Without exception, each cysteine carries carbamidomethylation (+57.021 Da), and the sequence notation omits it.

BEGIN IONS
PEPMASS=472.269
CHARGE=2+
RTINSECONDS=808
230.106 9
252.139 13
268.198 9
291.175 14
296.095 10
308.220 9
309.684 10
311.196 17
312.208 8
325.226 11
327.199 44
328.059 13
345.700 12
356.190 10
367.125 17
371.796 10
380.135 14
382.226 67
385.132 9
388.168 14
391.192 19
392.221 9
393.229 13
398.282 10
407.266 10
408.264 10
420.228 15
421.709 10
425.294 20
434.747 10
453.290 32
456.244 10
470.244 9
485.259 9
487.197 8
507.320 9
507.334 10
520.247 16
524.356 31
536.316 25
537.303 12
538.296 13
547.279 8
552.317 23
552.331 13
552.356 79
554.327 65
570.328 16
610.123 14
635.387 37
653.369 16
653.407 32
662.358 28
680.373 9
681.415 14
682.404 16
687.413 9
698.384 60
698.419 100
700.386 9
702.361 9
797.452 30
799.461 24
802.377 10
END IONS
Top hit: GSTPKVQVQ
Probability correct: 90%
Mods: none; Formula: C40H70N12O14; Monoisotopic mass: 942.5134 Da; Intensity explained: 23%; Backbone bonds with an ion: 5 of 8; Species: Brucella abortus; Measured neutral mass: 942.523 Da; Residues whose order the peaks leave open: G1-S2, P4-V6
Annotation:
- y6, 698.419
- y7, 799.461
- b6, 570.328
- b7, 698.384
- b8, 797.452
- y4-NH3, 456.244
- y8-H2O²⁺, 434.747
- b6-H2O, 552.317
- b7-H2O, 680.373
- int(PKV), 325.226

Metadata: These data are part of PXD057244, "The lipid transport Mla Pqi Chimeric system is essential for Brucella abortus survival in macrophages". Taxon: Brucella abortus. Conditions of this sample: material: cell lysate; extract: Strep-tag affinity pull-down of MpcA (MagStrep XT beads). The proteins had been digested by trypsin. Measurements were performed with timsTOF Pro as the instrument.